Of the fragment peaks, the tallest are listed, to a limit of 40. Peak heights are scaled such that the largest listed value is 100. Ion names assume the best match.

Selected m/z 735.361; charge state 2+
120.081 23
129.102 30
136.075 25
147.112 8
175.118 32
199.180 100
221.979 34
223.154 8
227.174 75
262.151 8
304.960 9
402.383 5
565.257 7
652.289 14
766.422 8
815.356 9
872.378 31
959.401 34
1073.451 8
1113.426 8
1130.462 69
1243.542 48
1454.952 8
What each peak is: 136.075: Imm-Y, 175.118: y1+, 199.180: a2+, 227.174: b2+, 262.151: y2+, 565.257: y5+, 652.289: y6+, 815.356: y7+, 872.378: y8+, 959.401: y9+, 1073.451: y10+, 1113.426: y11-NH3+, 1130.462: y11+, 1243.542: y12+
Call: ILIGNSGYSSSESR
ID confidence: confident
Modifications: none
Chemical formula: C61H100N18O24
Monoisotopic mass: 1468.7158 Da
Intensity explained: 78%
Bonds covered: 10 of 13
Protein's organism: Mus musculus
Neutral mass: 1468.707 Da

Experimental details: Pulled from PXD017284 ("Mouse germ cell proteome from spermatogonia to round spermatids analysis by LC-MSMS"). Sample organism: Mus musculus. Recorded for this sample: material: male germ cells; fraction: fraction 3. The protease here was trypsin. Note that the data were acquired on Q Exactive HF with HCD fragmentation.